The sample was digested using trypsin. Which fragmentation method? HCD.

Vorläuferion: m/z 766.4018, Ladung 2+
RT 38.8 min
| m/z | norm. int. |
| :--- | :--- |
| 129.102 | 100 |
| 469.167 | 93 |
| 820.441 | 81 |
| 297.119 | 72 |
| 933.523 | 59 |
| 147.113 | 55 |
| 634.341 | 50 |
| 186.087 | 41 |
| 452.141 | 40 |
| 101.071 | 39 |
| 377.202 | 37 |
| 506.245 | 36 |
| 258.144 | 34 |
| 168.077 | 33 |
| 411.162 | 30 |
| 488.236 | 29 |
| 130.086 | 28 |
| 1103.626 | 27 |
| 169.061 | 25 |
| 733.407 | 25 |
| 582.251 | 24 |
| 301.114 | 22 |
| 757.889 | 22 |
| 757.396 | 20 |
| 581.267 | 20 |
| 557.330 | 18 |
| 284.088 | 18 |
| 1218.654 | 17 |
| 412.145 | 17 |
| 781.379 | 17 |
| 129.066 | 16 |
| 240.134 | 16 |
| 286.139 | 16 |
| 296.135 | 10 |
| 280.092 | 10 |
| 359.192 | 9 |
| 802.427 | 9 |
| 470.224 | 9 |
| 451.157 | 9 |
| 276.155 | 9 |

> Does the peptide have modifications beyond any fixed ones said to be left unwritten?
Negative.

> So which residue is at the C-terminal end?
The residue is lysine (K).

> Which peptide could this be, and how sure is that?
QGQDGLLSVKETEK, 99%

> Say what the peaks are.
101.07,a1+
129.10,y1-H2O+
130.09,y1-NH3+
147.11,y1+
168.08,b2-H2O+
169.06,b2-NH3+
186.09,b2+
258.14,y2-H2O+
276.16,y2+
286.14,internal-DGL
296.14,b3-H2O+
297.12,b3-NH3+
301.11,internal-GQD
359.19,y3-H2O+
377.20,y3+
411.16,b4-H2O+
412.15,b4-NH3+
469.17,b5-NH3+
488.24,y4-H2O+
506.25,y4+
581.27,b6-H2O+
582.25,b6-NH3+
634.34,y5+
733.41,y6+
757.40,precursor-H2O++
757.89,precursor-NH3++
781.38,b8-H2O+
802.43,y7-H2O+
820.44,y7+
933.52,y8+
1103.63,y10+
1218.65,y11+

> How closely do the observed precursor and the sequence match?
The m/z should be 766.4018 in theory, so the error is +0.1 ppm.

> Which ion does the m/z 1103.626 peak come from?
What appears at m/z 1103.626 is y10+, namely the last 10 residues (GLLSVKETEK), charge 1+.

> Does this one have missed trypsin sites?
1 skipped, after K10.

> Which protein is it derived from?
Endoplasmic reticulum resident protein 29 (Erp29, P57759), residues 185 to 198.